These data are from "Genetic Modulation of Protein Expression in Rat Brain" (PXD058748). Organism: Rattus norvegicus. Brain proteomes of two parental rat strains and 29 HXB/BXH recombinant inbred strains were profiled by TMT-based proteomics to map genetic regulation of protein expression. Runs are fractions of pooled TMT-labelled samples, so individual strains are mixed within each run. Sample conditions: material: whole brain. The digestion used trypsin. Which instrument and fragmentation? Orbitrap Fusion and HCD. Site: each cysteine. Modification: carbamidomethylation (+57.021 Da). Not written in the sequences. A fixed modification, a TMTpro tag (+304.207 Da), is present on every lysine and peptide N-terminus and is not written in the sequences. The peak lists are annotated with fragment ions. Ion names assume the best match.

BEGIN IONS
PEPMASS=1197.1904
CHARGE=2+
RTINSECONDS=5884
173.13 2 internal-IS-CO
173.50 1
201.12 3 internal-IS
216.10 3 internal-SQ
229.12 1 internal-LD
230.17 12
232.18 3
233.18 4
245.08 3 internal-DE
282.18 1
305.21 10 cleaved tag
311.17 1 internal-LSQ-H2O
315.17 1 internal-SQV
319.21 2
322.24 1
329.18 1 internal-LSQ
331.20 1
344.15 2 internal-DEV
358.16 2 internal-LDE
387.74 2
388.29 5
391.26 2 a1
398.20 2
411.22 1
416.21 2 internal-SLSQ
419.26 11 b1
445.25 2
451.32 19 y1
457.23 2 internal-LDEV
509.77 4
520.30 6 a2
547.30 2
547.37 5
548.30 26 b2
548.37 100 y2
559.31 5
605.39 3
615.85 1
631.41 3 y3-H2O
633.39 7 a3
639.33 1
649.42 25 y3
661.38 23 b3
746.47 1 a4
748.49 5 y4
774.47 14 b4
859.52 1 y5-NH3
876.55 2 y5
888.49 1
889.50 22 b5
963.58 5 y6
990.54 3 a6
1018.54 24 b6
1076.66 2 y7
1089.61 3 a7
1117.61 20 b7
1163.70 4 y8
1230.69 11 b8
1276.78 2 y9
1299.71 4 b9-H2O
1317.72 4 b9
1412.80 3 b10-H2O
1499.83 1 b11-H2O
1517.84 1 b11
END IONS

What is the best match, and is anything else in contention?
NEILDEVISLSQVTPK, probability 99%